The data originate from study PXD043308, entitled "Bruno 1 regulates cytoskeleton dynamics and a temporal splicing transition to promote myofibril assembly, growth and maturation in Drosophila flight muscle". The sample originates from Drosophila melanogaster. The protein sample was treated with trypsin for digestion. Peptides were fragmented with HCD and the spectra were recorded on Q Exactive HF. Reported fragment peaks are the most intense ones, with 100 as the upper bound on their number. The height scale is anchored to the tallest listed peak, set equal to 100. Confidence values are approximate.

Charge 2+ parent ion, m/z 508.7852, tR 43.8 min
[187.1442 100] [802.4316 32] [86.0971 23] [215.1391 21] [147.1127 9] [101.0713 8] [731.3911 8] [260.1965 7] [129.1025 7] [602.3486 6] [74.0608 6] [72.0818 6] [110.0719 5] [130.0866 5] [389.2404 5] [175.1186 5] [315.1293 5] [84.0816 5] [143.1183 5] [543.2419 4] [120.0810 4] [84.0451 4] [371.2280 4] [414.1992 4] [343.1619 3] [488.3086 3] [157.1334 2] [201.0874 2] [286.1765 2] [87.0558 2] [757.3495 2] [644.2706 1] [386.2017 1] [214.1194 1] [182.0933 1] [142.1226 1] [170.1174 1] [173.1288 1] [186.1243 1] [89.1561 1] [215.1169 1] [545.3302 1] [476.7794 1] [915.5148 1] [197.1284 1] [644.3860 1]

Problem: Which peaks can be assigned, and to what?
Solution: 147.11 y1 | 260.20 y2 | 389.24 y3 | 488.31 y4 | 602.35 y5 | 731.39 y6 | 802.43 y7 | 915.51 y8 | 215.14 b2 | 286.18 b3 | 129.10 y1-H2O | 130.09 y1-NH3 | 371.23 y3-H2O | 197.13 b2-H2O | 74.06 a1 | 187.14 a2 | 186.12 NV-CO internal | 201.09 AE internal | 214.12 NV internal | 315.13 AEN internal | 343.16 ENV internal | 414.20 AENV internal | 72.08 imm V | 84.05 imm E-H2O | 84.08 imm K-NH3 | 86.10 imm L/I | 87.06 imm N

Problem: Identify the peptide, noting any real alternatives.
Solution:
#1 TLAENVELK, near certain, 99%

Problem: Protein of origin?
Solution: Serine hydroxymethyltransferase (Shmt, Q9W457), residues 504 to 512.

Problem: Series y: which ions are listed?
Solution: y1, y2, y3, y4, y5, y6, y7 and y8.

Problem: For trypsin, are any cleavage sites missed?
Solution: No missed sites.